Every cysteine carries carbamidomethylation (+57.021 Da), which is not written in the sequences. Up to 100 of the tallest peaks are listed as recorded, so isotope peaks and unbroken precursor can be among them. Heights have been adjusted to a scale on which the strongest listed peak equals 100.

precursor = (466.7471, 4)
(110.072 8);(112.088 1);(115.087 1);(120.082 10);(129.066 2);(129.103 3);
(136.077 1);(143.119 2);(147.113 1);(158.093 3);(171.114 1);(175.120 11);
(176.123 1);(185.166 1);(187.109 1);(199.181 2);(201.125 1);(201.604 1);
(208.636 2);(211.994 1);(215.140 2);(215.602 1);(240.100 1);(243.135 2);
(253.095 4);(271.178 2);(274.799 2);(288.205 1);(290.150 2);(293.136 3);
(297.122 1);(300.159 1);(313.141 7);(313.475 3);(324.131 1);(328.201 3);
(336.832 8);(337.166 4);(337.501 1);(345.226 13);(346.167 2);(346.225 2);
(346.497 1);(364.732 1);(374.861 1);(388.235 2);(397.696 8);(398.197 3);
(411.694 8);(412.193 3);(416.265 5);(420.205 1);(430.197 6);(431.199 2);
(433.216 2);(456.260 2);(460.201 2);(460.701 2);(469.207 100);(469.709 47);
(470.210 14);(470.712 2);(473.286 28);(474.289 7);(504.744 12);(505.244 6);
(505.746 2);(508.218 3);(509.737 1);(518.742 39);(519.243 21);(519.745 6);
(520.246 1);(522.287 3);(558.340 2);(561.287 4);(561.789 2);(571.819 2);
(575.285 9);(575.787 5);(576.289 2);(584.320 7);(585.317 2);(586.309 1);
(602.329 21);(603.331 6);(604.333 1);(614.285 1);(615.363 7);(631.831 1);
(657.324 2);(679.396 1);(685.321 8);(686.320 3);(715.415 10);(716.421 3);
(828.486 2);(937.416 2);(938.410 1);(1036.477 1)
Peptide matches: no peptide assigned

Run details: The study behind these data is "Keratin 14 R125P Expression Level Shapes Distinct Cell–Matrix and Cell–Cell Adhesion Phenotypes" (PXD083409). The biological material was derived from Homo sapiens. Cells grown 72 h, crosslinked with DTBP, lysed in RIPA, cell bodies washed off, adhesion complexes scraped, acetone-precipitated, in-gel trypsin digested; nanoLC-MS/MS (UltiMate 3000, Q Exactive HF, 60 min gradient), Mascot/Scaffold spectral counting. Conditions of this sample: material: integrin adhesion complexes from keratinocytes; time: 72 h culture; extract: DTBP-crosslinked integrin adhesion complex isolation, in-gel trypsin digestion. Digest: trypsin. Spectrometer: Q Exactive HF.